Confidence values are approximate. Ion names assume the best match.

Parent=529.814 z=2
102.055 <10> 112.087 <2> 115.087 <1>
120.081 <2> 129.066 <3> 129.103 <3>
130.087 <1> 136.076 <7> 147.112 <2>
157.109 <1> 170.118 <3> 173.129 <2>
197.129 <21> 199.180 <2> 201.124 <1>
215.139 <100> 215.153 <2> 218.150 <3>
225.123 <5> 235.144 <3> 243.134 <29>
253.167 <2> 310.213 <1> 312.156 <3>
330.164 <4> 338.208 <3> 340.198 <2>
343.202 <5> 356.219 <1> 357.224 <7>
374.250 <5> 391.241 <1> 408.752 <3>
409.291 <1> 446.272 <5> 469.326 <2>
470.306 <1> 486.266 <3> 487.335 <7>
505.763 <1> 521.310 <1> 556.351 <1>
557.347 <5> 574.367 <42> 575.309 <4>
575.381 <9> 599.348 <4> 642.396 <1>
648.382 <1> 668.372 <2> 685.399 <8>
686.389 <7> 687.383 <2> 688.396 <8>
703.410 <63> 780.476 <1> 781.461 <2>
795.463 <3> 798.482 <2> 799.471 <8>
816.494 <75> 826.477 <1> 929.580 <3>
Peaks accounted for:
- 102.055: a1
- 112.087: imm(R-NH3)
- 129.103: y1-H2O
- 130.087: y1-NH3
- 147.112: y1
- 201.124: y2-NH3
- 215.139: a2
- 218.150: y2
- 225.123: b2-H2O
- 243.134: b2
- 312.156: LES-H2O internal
- 330.164: LES internal
- 338.208: b3-H2O
- 343.202: y6-H2O^2
- 356.219: b3
- 357.224: y3-NH3
- 374.250: y3
- 408.752: y7^2
- 469.326: y4-H2O
- 470.306: y4-NH3
- 486.266: ESIR internal
- 487.335: y4
- 556.351: y5-H2O
- 574.367: y5
- 685.399: y6-H2O
- 686.389: y6-NH3
- 703.410: y6
- 798.482: y7-H2O
- 799.471: y7-NH3
- 816.494: y7
- 929.580: y8
Possible sequences:
- EILESIRAK [secure, 99%]
Modifications: none
Molecular formula: C46H83N13O15
Bonds covered: 8 of 8
Protein match: Nucleosome-remodeling factor subunit BPTF (BPTF, Q12830)
Location: 555-563
Species: Homo sapiens
Neutral mass: 1057.613 Da
Residues whose order the peaks leave open: none

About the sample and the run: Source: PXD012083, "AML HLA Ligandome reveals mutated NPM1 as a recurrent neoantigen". Sample species: Homo sapiens. Sample details: material: peripheral blood mononuclear cells; clinical group: acute myeloid leukemia; extract: HLA-bound peptides (immunoprecipitation). The spectra come from peptides that were not subjected to protease digestion. Precursors were fragmented using HCD.